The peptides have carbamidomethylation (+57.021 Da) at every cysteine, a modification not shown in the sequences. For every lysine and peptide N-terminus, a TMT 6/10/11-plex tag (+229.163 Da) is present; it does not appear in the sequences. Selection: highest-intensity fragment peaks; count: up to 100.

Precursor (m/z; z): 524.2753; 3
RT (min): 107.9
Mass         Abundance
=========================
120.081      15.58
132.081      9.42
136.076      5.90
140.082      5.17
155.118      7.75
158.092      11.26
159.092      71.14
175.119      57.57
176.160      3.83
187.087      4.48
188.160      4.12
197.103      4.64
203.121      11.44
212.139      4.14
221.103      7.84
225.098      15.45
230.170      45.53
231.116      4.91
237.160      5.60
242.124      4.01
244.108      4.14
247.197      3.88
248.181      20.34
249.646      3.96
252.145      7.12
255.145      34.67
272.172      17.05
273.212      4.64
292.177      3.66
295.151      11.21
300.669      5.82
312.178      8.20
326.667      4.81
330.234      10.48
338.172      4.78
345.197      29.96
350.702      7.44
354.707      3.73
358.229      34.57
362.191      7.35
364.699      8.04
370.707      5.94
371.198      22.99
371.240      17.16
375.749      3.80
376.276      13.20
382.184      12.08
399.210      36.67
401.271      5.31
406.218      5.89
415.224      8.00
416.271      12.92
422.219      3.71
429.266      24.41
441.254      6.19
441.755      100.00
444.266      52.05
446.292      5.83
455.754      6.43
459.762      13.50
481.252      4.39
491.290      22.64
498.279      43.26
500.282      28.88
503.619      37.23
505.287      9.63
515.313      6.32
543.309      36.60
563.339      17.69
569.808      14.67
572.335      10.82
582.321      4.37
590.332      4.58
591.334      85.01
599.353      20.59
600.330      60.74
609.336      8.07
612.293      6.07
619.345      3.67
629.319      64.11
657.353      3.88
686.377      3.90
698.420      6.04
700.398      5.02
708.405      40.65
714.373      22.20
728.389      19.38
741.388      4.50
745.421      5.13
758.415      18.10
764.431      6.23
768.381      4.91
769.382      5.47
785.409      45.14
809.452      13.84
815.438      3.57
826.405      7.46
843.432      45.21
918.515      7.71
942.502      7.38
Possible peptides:
* QANGWGVMVSHR | 99%
Modifications: only the fixed ones
Formula: C65[13C]4H108N21[15N]O18S
Precursor mass error: +0.2 ppm
Share of listed intensity explained: 43%
Backbone bonds with an ion: 11 of 11
Source protein: Alpha-enolase (ENO1, P06733)
Residues: 361-372
Taxon: Homo sapiens
Precursor neutral mass: 1569.804 Da
Peptide ends: one end was not made by the enzyme
Fragment assignments:
* 158.092 = y1-NH3
* 159.092 = Imm-W
* 175.119 = y1
* 230.170 = cleaved tag
* 295.151 = y2-NH3
* 312.178 = y2
* 330.234 = a1
* 358.229 = b1
* 364.699 = y6 2+
* 382.184 = y3-NH3
* 399.210 = y3
* 401.271 = a2
* 429.266 = b2
* 481.252 = y4-NH3
* 498.279 = y4
* 515.313 = a3
* 543.309 = b3
* 572.335 = a4
* 582.321 = b4-H2O
* 600.330 = b4
* 612.293 = y5-NH3
* 629.319 = y5
* 728.389 = y6
* 768.381 = y7-NH3
* 769.382 = b5-NH3
* 785.409 = y7
* 815.438 = a6
* 826.405 = b6-NH3
* 843.432 = b6
* 942.502 = b7

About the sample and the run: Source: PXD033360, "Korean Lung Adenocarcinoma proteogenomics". Sample species: Homo sapiens. Experimental condition: material: lung tissue; clinical group: never-smoker lung adenocarcinoma without EGFR or ALK alteration; extract: tryptic peptides, high-pH reversed-phase fraction, global proteome; fraction: 2. Digestion: trypsin. Instrument and fragmentation method: Q Exactive, HCD.